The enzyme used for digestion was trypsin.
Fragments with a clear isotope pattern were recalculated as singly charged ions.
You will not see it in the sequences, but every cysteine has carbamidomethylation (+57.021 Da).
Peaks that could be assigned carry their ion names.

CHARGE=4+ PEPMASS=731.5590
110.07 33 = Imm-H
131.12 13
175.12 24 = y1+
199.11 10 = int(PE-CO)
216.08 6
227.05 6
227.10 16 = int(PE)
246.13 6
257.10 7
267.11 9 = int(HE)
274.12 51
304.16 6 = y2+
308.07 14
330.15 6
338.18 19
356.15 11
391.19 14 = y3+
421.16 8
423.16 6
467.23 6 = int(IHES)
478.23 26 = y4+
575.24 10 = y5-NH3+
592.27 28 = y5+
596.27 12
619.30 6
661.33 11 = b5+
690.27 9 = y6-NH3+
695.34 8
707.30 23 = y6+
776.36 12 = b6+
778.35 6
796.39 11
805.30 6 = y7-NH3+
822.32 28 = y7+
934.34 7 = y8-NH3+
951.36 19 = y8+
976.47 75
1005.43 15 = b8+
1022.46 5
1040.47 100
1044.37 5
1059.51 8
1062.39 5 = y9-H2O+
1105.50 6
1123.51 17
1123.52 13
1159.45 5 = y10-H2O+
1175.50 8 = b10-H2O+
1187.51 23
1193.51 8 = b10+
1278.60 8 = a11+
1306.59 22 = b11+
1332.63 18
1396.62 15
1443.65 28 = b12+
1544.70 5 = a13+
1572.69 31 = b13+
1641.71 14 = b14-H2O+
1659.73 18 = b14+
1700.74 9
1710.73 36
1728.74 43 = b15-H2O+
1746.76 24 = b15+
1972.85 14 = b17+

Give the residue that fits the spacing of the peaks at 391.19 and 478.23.
The step is 87.04; serine (S) has residue mass 87.03 and matches it.

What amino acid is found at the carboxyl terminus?
Arginine [R].

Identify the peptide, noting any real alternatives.
- IRFEDDNDSTIHESSPEEDDNSSER | 0.99

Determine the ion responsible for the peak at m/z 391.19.
m/z: 391.19 | Ion: y3+ | Description: the last 3 residues (SER), charge 1+

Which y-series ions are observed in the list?
y1, y2, y3, y4, y5, y6, y7 and y8.

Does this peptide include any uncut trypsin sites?
Missed after R2; count 1.

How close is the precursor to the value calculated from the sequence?
Theory gives m/z 731.5579; the error is then +1.5 ppm.